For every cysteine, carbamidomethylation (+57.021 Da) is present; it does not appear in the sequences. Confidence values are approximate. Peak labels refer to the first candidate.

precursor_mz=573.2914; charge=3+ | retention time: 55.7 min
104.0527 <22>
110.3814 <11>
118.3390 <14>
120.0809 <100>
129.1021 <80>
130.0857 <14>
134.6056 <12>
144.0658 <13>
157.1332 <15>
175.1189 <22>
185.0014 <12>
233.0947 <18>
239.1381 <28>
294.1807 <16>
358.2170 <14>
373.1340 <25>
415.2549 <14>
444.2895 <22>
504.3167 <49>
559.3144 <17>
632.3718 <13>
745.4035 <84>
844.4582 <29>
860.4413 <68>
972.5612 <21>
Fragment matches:
y1	175.12
y4	444.29
y5	559.31
y6	745.40
y7	844.46
y8	972.56
a2	233.09
internal DEQ	373.13
immonium M	104.05
Top candidate: MEDEQLKVWDVIGR
Chance of being right: 0.90
Molecular formula: C75H120N20O24S
Mass error: +1.1 ppm
Explained intensity: 35%
From protein: Copper chaperone for superoxide dismutase (CCS, O14618)
Protein positions: 183-196
Protein's organism: Homo sapiens
Neutral mass: 1716.852 Da
Order not shown by the fragments: M1-L6, V11-G13

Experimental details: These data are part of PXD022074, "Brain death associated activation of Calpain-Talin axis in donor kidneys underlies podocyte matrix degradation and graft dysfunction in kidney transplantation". This sample is of Homo sapiens origin. The enzyme used for digestion was trypsin. For these measurements the instrument was Q Exactive HF.